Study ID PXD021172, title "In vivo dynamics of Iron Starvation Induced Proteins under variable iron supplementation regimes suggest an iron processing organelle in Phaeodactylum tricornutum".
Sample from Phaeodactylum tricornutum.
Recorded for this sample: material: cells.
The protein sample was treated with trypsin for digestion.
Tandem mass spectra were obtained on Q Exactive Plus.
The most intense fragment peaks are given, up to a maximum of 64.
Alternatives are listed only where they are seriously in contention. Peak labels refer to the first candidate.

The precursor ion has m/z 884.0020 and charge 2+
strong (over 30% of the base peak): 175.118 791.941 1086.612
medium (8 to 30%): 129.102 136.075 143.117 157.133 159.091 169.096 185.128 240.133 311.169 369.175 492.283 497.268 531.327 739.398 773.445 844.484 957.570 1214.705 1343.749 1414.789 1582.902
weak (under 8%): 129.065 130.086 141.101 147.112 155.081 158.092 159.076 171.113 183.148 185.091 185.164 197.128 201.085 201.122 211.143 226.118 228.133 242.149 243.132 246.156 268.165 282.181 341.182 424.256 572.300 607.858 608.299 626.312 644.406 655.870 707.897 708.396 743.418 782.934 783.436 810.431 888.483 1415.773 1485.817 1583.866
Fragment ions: 175.12 y1 +R | 246.16 y2 +A | 531.33 y5 +TAL | 644.41 y6 +I | 773.45 y7 +E | 844.48 y8 +A | 957.57 y9 +L | 1086.61 y10 +E | 1214.71 y11 +K | 607.86 y11(2+) | 1343.75 y12 +E | 1414.79 y13 +A | 707.90 y13(2+) | 1485.82 y14 +A | 743.42 y14(2+) | 791.94 y15(2+) +P | 185.13 b2 +AL | 282.18 b3 +P | 424.26 b5 +AA | 810.43 b8 +EKE | 158.09 y1-17 | 782.93 y15-18(2+) | 783.44 y15-17(2+) | 157.13 a2 | 141.10 int. PA-28 | 169.10 int. PA | 183.15 int. LP-28 | 201.09 int. AE | 211.14 int. LP | 240.13 int. PAA | 243.13 int. EL | 369.18 int. PAAE | 497.27 int. PAAEK | 626.31 int. PAAEKE | 708.40 y13(2+)+i
Sequences that fit:
- ALPAAEKELAEITALAR, 0.99
Modified residues: none
Elemental formula: C78H135N21O25
Monoisotopic mass: 1765.9938 Da
Precursor error: -2.5 ppm
Explained intensity: 69%
Bonds covered: 13 of 16
Protein match: oligopeptidase A (PTTT1_LOCUS2344, A0A8J9RZ95)
Protein's organism: Phaeodactylum tricornutum